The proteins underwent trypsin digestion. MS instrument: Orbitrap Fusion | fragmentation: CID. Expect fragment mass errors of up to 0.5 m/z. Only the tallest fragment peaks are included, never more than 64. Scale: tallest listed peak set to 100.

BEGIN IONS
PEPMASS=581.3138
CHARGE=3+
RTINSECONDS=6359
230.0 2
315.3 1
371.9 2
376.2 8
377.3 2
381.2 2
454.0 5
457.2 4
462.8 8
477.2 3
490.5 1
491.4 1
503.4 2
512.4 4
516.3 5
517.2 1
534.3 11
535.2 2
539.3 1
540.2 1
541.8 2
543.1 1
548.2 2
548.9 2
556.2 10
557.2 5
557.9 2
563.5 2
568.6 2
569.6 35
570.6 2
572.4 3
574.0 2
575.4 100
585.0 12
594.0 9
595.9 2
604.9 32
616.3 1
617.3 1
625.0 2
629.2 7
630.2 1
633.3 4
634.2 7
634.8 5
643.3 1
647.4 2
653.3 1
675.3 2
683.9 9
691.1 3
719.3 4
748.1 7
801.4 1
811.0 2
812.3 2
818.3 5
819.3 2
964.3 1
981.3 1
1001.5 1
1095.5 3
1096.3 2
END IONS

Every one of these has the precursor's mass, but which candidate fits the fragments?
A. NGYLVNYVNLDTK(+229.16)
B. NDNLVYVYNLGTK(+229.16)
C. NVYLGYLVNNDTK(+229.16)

NDNLVYVYNLGTK(+229.16), labeled B.

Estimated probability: 99%
Assigned peaks: y1+ (376.2), y2+ (477.2), y3+ (534.3), y6++ (462.8), y7++ (512.4), y8++ (594.0), b4+ (457.2), b5+ (556.2), b6+ (719.3), b7+ (818.3), b9+ (1095.5), b9++ (548.2), b10++ (604.9), b11++ (633.3), b12++ (683.9), y3-H2O+ (516.3), y7-H2O++ (503.4), y8-H2O++ (585.0), parent-H2O+++ (575.4), y1+ 13C (377.3), y3-H2O+ 13C (517.2), y3+ 13C (535.2), b5+ 13C (557.2), b7+ 13C (819.3), b9+ 13C (1096.3)